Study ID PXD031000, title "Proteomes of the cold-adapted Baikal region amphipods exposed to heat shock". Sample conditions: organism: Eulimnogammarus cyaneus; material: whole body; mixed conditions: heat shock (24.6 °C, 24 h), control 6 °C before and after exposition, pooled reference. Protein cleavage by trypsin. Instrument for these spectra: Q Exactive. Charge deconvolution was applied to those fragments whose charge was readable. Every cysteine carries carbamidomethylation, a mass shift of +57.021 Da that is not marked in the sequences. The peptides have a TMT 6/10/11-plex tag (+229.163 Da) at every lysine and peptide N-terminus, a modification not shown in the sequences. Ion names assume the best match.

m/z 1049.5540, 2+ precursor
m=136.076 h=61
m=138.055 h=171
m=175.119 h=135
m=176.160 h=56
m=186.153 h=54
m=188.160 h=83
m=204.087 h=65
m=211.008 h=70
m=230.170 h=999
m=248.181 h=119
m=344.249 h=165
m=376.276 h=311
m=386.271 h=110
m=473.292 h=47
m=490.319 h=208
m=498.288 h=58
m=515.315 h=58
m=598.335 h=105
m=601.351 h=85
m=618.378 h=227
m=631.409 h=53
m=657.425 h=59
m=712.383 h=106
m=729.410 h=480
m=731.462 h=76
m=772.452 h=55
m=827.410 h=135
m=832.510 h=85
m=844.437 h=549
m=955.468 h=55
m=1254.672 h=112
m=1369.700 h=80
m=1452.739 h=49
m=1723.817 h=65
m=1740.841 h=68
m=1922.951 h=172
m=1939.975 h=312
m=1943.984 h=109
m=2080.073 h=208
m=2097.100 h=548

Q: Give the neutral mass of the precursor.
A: In daltons, 2097.093, from (m/z − 1.00728) × 2.

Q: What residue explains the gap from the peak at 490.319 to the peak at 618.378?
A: Gap: 128.059 | Match: glutamine (Q) | Residue mass: 128.059

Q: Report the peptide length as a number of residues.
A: It contains 13 residues.

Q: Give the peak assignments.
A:
376.276 → y1 +K
490.319 → y2 +N
618.378 → y3 +Q
731.462 → y4 +I
832.510 → y5 +T
498.288 → y6(2+) +Y
1254.672 → y8 +QM
1369.700 → y9 +D
386.271 → b1 +R
515.315 → b2 +E
729.410 → b4 +VD
844.437 → b5 +D
473.292 → y2-NH3
601.351 → y3-NH3
712.383 → b4-NH3
827.410 → b5-NH3
955.468 → b6-NH3
136.076 → Imm-Y
230.170 → intact tag

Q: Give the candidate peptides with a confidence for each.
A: {"REVDDQMYTIQNK": 0.99}

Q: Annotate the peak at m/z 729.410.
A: The signal at m/z 729.410 is annotated b4: the first 4 residues (REVD), charge 1+.